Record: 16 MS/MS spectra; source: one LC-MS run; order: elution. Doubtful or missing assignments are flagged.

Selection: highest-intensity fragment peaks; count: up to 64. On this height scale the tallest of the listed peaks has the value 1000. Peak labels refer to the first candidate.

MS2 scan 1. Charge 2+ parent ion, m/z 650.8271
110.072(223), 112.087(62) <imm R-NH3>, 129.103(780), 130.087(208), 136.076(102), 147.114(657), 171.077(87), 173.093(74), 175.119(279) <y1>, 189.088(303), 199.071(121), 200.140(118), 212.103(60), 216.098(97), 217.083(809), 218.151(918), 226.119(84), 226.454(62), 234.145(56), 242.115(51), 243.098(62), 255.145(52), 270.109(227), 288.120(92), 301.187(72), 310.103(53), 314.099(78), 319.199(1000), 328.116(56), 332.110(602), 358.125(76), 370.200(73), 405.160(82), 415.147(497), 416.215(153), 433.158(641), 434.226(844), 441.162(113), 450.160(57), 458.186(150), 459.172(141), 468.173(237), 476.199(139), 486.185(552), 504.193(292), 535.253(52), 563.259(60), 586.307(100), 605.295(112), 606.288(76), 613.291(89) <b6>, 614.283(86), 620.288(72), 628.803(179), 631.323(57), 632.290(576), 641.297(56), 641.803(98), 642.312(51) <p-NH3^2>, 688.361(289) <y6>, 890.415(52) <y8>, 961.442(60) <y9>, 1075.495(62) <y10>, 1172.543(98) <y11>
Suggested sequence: KPNASDPSLESR
Match probability: 0.90
Modifications: none
Chemical formula: C53H89N17O21
Precursor mass error: -1.7 ppm

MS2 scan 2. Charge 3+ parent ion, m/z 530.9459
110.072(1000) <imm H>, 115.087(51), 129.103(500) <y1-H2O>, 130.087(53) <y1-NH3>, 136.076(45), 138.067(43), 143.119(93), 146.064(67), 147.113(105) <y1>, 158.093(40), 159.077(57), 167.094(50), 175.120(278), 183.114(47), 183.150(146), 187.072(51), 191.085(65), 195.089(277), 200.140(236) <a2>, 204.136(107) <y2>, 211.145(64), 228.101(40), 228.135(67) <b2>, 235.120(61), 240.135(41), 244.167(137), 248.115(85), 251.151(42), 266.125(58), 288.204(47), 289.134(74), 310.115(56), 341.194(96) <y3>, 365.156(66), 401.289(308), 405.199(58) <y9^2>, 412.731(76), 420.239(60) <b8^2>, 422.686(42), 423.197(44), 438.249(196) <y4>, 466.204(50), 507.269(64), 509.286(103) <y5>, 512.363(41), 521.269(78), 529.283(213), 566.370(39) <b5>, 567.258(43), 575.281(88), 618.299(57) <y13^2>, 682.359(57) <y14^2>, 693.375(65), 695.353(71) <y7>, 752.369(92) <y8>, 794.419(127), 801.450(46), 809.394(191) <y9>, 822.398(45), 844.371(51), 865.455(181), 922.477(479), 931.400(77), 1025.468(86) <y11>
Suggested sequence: NLKPISEGGGEAPHGK
Match probability: 0.99
Modifications: none
Chemical formula: C68H111N21O23
Precursor mass error: -0.2 ppm
Probable co-eluting peptide: HGATSVGQFR, charge 2, m/z 530.27; its peaks: 175.12 [y1], 195.09 [b2], 266.13 [b3], 507.27 [y4], 693.38 [y6], 794.42 [y7], 865.46 [y8], 922.48 [y9]

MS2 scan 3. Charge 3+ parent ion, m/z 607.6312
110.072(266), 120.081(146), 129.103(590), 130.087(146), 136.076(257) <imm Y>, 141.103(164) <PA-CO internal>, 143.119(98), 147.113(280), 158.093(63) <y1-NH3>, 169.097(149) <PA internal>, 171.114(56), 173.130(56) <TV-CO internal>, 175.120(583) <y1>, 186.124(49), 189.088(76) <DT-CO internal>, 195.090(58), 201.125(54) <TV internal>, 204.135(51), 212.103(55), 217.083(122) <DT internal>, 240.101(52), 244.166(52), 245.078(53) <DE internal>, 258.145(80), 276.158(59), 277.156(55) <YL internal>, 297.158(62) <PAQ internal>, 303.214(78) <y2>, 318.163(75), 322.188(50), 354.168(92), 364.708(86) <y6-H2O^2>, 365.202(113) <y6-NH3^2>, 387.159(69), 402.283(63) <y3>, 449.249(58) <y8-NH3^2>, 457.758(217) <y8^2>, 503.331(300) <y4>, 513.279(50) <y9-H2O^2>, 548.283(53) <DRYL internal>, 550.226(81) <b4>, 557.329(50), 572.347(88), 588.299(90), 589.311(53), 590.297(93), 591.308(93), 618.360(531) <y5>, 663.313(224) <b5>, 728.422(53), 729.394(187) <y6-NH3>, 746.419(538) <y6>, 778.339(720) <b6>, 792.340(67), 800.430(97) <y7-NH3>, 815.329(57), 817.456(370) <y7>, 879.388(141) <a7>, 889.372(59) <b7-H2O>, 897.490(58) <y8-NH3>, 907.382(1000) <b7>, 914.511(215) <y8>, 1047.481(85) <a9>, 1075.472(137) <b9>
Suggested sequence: DDRYLDEPAQDTVKR
Match probability: 0.99
Modifications: none
Chemical formula: C76H121N23O29
Precursor mass error: +0.9 ppm

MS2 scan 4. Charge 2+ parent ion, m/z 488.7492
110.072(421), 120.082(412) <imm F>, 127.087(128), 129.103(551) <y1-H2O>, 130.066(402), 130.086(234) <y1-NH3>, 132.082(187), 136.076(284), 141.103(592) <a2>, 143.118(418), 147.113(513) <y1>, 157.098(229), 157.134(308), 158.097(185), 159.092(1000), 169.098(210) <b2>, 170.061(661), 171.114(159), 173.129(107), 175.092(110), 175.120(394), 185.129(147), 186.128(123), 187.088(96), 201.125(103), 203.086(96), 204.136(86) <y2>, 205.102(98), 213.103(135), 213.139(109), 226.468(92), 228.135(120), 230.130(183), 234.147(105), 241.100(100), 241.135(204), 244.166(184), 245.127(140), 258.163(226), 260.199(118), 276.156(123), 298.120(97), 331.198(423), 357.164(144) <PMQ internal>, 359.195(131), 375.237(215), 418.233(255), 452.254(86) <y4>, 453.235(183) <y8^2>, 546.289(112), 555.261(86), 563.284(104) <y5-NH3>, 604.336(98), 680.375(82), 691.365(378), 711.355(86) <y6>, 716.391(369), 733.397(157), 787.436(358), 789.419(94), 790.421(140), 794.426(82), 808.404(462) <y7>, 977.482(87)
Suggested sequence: APPMQFTGK
Match probability: 0.99
Modifications: none
Chemical formula: C44H69N11O12S
Precursor mass error: -1.0 ppm

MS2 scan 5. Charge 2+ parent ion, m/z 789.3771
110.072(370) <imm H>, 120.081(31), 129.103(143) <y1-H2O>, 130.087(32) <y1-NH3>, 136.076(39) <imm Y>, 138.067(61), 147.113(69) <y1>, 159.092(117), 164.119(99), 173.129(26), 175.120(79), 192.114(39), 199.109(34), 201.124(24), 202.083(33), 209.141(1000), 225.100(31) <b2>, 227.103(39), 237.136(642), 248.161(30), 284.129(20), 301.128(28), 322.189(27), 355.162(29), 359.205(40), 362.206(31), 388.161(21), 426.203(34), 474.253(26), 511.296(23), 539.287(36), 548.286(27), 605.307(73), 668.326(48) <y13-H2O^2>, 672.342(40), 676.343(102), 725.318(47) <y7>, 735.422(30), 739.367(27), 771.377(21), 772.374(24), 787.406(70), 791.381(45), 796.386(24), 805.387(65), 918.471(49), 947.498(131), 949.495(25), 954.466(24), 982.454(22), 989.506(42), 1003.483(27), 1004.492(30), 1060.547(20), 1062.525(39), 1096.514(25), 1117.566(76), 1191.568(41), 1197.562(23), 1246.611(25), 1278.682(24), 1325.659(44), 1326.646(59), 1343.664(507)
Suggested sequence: HSEVSSLIGGGYEDK
Match probability: 0.60

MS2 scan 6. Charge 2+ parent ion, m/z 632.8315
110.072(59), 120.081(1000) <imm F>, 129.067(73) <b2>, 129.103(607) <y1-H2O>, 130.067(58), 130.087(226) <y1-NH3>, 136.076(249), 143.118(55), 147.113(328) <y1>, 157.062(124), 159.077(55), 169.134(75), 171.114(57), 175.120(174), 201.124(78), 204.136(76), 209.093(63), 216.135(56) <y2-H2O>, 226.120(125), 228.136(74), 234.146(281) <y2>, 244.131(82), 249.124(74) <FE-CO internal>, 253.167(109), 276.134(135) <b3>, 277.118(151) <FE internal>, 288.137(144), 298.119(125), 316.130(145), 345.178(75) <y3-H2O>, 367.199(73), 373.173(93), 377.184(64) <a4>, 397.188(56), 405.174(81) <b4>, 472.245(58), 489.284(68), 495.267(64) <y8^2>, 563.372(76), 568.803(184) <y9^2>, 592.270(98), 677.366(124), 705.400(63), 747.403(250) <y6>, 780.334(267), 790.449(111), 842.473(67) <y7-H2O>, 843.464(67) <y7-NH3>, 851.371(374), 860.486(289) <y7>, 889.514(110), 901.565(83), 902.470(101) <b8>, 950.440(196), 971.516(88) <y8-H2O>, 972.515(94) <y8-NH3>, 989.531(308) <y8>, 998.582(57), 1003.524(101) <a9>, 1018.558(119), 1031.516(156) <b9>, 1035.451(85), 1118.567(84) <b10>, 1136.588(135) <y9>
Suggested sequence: GAFELIRDESK
Match probability: 0.99
Modifications: none
Chemical formula: C55H89N15O19
Precursor mass error: +2.0 ppm
Probable co-eluting peptide: DKEVISTWGVK, charge 2, m/z 631.34; its peaks: 244.13 [b2], 373.17 [b3], 472.25 [b4], 489.28 [y4], 677.37 [y6], 790.45 [y7], 889.51 [y8], 1018.56 [y9]

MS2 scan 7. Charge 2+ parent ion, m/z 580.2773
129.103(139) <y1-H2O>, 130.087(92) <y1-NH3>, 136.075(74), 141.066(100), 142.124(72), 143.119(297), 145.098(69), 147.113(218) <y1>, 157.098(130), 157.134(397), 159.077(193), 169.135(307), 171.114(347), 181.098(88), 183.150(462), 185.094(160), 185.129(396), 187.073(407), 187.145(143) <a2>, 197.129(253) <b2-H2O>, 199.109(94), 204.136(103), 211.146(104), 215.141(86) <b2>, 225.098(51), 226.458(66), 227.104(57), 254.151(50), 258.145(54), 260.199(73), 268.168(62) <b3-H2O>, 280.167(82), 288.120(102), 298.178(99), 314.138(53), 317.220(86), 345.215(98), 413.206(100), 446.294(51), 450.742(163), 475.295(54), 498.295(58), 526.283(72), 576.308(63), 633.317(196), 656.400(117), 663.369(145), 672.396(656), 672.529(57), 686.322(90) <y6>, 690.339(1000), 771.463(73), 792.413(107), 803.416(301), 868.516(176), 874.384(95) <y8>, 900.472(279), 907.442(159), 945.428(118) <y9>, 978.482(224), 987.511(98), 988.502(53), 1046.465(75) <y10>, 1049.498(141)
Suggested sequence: ITAGMSSMSFK
Match probability: 0.90
Modifications: none
Chemical formula: C49H82N12O16S2
Precursor mass error: -1.1 ppm

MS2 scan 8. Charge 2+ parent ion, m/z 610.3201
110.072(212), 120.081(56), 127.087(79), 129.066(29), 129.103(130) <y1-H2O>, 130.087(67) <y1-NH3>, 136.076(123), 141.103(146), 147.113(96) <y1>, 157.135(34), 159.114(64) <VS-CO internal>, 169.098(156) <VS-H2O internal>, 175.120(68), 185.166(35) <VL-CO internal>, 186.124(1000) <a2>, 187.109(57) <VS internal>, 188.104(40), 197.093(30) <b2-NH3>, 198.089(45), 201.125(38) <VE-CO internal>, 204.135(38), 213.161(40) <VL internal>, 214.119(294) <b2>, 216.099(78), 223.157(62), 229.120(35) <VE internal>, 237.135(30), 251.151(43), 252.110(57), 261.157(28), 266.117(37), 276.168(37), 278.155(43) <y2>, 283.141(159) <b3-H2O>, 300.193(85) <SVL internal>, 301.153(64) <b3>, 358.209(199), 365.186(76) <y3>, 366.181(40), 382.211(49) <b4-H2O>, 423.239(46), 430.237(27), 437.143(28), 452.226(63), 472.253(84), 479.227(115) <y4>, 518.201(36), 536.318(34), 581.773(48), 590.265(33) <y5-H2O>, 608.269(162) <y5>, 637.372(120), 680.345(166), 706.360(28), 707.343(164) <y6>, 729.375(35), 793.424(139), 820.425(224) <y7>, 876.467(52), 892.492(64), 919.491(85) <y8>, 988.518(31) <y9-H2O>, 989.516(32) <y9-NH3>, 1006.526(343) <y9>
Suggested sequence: NVSVLVENSMK
Match probability: 0.99
Modifications: none
Chemical formula: C51H90N14O18S
Precursor mass error: -1.8 ppm

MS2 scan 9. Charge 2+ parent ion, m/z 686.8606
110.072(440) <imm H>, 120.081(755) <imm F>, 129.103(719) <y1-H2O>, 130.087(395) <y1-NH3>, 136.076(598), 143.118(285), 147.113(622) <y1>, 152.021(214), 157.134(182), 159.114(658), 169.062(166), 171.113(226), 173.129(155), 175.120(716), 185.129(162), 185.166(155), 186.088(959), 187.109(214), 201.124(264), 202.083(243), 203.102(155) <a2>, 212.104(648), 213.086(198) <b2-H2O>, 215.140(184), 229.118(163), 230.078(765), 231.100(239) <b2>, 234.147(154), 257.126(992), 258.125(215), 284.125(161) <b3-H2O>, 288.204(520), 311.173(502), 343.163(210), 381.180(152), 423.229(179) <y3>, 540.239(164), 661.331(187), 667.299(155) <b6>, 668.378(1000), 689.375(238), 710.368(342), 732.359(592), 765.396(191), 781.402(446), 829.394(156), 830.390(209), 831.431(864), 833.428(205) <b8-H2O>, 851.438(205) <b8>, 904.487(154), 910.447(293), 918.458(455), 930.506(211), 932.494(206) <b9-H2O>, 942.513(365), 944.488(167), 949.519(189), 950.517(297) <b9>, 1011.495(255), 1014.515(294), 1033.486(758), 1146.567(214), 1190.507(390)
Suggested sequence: ETAEHVLAVFEK
Match probability: 0.90
Modifications: none
Chemical formula: C62H97N15O20
Precursor mass error: +2.3 ppm

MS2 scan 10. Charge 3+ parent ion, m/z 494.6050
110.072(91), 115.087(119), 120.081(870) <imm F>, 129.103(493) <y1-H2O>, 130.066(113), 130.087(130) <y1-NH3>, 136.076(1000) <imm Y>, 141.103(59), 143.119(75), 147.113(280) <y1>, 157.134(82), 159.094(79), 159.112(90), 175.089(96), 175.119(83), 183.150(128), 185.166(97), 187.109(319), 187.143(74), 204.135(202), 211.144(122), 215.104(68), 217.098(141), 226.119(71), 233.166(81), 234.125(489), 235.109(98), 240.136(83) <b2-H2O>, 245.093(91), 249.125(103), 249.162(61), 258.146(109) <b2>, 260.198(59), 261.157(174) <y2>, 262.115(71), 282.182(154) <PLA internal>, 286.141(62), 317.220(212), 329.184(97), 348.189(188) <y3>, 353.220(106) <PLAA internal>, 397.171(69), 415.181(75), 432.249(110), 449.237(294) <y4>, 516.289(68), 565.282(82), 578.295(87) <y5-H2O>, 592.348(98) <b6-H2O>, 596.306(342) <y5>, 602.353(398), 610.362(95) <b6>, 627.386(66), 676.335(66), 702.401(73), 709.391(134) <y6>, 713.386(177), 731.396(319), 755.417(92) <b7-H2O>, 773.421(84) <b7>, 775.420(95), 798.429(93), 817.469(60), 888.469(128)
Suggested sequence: EKPLAAYLFTSNK
Match probability: 0.99
Modifications: none
Chemical formula: C69H108N16O20
Precursor mass error: +0.4 ppm

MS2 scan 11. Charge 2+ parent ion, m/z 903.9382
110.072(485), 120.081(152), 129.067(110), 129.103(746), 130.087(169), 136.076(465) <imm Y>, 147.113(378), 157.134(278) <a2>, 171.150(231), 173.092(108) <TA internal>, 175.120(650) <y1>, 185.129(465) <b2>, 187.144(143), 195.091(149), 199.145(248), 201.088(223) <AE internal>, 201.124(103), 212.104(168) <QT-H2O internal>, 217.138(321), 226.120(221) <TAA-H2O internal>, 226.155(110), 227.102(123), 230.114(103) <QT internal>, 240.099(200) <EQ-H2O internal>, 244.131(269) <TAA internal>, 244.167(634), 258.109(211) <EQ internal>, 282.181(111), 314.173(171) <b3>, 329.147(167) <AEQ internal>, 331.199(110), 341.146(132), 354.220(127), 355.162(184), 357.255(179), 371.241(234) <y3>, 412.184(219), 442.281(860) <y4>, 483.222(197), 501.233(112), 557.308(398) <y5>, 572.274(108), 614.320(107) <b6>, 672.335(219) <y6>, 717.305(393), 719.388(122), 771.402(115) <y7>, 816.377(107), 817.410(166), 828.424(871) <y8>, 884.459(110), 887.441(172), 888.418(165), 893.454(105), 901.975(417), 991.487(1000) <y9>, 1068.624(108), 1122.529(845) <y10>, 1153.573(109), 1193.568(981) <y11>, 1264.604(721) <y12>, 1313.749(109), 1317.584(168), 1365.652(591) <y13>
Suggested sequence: IAEQTAAMYGVDDAPVR
Match probability: 0.99
Modifications: none
Chemical formula: C77H123N21O27S
Precursor mass error: +0.0 ppm

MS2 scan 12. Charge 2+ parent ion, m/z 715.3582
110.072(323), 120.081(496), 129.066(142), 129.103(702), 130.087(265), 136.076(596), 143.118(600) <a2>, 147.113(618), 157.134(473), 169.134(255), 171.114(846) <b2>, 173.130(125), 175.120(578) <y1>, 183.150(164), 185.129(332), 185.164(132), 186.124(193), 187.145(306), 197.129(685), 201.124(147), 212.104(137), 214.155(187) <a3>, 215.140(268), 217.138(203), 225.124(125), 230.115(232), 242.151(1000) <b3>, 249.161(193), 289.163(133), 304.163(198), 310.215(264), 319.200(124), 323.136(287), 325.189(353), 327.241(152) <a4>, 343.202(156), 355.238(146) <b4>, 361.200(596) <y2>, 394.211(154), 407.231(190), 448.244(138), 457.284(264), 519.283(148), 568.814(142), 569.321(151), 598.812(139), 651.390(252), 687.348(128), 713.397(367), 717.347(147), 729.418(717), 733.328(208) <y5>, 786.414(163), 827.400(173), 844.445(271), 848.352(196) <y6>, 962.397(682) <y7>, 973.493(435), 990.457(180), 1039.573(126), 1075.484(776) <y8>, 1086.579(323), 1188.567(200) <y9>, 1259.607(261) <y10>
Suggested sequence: AVAILNDEQDWR
Match probability: 0.99
Modifications: none
Chemical formula: C62H96N18O21
Precursor mass error: +1.5 ppm

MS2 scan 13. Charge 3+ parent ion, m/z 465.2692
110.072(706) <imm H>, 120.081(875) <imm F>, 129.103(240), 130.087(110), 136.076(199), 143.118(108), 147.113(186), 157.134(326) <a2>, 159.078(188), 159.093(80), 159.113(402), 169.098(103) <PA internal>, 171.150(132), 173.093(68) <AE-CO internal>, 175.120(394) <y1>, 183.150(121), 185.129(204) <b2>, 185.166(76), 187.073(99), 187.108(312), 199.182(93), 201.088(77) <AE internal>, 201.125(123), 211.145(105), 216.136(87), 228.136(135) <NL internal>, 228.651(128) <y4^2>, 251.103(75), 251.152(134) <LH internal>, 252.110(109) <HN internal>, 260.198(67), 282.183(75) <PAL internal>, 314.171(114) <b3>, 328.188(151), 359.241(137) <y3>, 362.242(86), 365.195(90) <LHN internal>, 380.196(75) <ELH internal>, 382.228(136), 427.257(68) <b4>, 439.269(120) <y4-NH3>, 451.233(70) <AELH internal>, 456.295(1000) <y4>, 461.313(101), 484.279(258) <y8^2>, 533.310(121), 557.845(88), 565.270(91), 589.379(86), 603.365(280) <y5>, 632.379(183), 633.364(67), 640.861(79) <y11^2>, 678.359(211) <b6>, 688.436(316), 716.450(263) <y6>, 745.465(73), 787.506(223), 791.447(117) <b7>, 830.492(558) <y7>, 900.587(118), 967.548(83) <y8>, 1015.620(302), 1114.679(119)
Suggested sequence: LAELHNLFPALR
Match probability: 0.99
Modifications: none
Chemical formula: C65H104N18O16
Precursor mass error: -1.4 ppm

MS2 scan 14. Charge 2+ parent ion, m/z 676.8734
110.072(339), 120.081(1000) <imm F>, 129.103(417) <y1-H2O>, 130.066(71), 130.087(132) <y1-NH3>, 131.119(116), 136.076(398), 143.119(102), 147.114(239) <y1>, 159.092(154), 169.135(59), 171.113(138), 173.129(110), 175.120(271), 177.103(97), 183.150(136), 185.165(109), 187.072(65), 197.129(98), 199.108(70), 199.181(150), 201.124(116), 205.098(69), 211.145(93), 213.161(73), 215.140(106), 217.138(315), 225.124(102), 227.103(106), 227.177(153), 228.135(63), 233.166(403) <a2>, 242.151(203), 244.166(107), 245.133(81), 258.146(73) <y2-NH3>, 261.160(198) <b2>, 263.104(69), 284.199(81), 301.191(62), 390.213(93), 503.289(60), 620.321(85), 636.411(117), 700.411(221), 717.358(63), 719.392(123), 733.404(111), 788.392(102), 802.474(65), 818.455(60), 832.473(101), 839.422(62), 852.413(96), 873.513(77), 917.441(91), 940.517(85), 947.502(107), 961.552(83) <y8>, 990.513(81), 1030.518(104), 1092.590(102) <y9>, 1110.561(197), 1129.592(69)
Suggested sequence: FIMAQVQFLQK
Match probability: 0.90
Modifications: none
Chemical formula: C64H101N15O15S
Precursor mass error: +0.0 ppm

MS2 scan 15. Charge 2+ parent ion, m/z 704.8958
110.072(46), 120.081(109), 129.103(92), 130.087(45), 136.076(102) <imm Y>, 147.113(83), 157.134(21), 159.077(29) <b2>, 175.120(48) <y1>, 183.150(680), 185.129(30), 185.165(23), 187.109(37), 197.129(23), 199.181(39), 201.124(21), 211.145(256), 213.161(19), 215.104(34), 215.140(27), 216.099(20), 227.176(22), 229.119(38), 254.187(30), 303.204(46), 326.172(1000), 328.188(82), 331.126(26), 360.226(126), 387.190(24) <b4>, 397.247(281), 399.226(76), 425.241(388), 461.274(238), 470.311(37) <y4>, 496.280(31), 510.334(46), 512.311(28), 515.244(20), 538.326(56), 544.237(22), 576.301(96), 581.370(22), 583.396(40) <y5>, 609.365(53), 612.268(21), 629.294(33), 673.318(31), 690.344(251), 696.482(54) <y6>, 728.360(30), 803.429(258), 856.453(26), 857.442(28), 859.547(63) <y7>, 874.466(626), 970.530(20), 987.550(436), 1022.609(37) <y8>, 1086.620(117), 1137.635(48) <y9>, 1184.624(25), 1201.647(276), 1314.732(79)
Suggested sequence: TGIDYYILPVVR
Match probability: 0.90
Modifications: none
Chemical formula: C67H105N15O18
Precursor mass error: +0.6 ppm

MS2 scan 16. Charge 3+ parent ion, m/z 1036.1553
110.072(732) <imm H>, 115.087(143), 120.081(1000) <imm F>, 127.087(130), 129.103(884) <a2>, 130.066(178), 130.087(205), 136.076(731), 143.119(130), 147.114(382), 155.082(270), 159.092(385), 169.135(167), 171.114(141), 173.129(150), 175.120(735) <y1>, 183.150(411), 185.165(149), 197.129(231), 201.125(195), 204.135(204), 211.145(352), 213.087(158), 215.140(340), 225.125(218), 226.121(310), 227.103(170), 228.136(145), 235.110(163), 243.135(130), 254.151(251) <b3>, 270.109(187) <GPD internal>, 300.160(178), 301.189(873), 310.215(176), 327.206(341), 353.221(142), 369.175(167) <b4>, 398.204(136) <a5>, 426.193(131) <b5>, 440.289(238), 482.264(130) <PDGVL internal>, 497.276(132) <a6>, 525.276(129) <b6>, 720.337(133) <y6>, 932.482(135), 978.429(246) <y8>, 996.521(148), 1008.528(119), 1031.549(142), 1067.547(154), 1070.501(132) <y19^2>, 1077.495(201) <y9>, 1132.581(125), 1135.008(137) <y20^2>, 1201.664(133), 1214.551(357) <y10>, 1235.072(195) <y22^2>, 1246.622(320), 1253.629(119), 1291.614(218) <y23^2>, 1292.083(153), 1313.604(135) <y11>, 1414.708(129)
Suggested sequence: VGPDGVLSIESSSSFETTVHVEEGMEIDR
Match probability: 0.90
Modifications: none
Chemical formula: C131H208N34O51S
Precursor mass error: -0.2 ppm

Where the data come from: Proteins were cut into peptides with trypsin. Fragment ions were generated by HCD.